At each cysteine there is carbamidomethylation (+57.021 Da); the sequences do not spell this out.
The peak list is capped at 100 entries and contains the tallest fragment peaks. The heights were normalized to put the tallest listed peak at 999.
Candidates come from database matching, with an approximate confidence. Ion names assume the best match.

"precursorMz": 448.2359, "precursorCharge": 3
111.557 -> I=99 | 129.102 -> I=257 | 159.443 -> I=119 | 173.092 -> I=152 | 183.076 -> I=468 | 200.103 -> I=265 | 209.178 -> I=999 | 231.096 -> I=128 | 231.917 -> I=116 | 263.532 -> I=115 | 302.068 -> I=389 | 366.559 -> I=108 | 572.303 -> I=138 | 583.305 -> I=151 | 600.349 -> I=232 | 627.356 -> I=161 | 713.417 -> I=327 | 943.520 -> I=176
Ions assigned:
600.35	y6
943.52	y9 +TEI
572.30	y11²⁺ +AE
200.10	b2 +AQ
129.10	y1-H2O
183.08	b2-NH3
Proposed sequence: AQAETEINGKGPK (fairly confident)
Formula: C56H95N17O21; Precursor mass error: -2.2 ppm; Share of listed intensity explained: 35%; Cleavages seen: 3 of 12; Measured neutral mass: 1341.686 Da; Order not fixed by the main ion series: A1-Q2, A3-E4, T5-I7, N8-K13

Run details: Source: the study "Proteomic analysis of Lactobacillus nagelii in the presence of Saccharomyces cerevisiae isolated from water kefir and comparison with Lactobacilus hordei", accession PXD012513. Recorded for this sample: organism: Liquorilactobacillus hordei; strain: TMW 1.1822; material: whole culture cells; treatment: none (single culture); time: 10 hour; medium: water kefir medium. Enzymatic digestion was performed using trypsin. Mass spectrometer: Q Exactive HF. Fragmentation method: HCD.